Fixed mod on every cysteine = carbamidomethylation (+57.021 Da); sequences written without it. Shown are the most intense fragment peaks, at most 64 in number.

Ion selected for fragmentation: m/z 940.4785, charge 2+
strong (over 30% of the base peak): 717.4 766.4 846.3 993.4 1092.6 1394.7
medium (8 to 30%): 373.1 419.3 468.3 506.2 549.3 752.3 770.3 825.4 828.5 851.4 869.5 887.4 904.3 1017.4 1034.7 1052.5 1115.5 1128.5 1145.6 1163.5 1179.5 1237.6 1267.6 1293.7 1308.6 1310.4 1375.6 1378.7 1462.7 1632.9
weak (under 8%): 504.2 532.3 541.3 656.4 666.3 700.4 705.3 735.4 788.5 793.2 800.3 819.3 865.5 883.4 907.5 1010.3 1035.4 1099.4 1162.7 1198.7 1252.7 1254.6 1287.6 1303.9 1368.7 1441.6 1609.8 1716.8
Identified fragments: y(5) at 549.3, y(7) +PA at 717.4, y(8) +E at 846.3, y(9) +F at 993.4, y(10) +V at 1092.6, y(11) +S at 1179.5, y(12) +N at 1293.7, y(13) +T at 1394.7, b(4) at 373.1, b(8) at 788.5, b(9) +V at 887.4, b(11) +FE at 1163.5, b(16) at 1632.9, y(5)-NH3 at 532.3, y(7)-NH3 at 700.4, b(5)-H2O at 468.3, b(8)-H2O at 770.3, b(9)-H2O at 869.5, b(10)-NH3 at 1017.4, b(11)-H2O at 1145.6, b(17)-NH3 at 1716.8
Peptide matches:
1) SVADITNSVFEPAGMLTK: 99%
Calculated mass: 1878.9397 Da
Precursor error: +1.5 ppm
Intensity explained: 58%
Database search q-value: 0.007
Neutral mass: 1878.942 Da
Termini: one end was not made by the enzyme

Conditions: Species: Leishmania donovani. Mid-log promastigotes lysed in SDS/urea buffer; S-Trap trypsin digestion or short-run SDS-PAGE in-gel digestion with trypsin or chymotrypsin; C18 desalting; nanoLC (180 min gradient, C18) on LTQ-Orbitrap Velos Pro, top-20 DDA with dynamic exclusion. Sample details: strain: HU3; material: promastigote cells; time: mid-logarithmic growth phase; medium: RPMI with 10% fetal bovine serum and hemin. Digest: trypsin. The instrument in this experiment was LTQ Orbitrap Velos. Fragments were measured at unit resolution, so match them within 0.5 m/z.